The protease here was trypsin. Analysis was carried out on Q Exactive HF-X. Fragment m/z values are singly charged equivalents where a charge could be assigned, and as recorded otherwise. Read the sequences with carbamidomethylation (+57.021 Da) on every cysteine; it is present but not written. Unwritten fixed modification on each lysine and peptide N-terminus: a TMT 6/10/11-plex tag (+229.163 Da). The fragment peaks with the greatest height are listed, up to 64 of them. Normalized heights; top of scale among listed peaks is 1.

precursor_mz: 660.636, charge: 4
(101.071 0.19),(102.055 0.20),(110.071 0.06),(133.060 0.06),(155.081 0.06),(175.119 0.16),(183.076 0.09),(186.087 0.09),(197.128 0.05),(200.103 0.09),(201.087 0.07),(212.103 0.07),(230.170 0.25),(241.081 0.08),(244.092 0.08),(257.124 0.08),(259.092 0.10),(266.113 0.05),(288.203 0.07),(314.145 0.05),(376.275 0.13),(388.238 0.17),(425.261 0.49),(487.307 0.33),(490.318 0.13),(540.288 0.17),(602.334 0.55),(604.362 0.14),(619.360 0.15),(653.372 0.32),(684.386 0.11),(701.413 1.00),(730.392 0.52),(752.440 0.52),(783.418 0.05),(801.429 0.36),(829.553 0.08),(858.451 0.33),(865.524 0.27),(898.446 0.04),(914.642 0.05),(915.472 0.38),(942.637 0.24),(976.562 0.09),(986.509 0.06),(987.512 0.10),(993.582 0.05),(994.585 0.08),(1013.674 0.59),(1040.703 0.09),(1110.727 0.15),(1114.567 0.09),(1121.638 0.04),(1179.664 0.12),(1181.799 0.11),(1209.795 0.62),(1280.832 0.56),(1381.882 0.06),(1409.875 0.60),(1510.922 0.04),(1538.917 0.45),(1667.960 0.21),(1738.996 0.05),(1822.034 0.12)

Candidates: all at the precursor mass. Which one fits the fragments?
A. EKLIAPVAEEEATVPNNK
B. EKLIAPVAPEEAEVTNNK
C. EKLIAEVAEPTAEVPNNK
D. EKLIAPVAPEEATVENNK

A.

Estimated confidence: very high
Fragment annotation:
immonium E 102.055
int AE-H2O 183.076
int PV 197.128
int AE 201.087
int PN 212.103
intact tag 230.170
int EE-H2O 241.081
int EE 259.092
y_1 376.275
y_2 490.318
y_3 604.362
y_4-NH3 684.386
y_4 701.413
b_3 829.553
a_4 914.642
b_4 942.637
b_5 1013.674
b_6 1110.727
a_7 1181.799
b_7 1209.795
b_8 1280.832
a_9 1381.882
b_9 1409.875
a_10 1510.922
b_10 1538.917
b_11 1667.960
b_12 1738.996
b_13-H2O 1822.034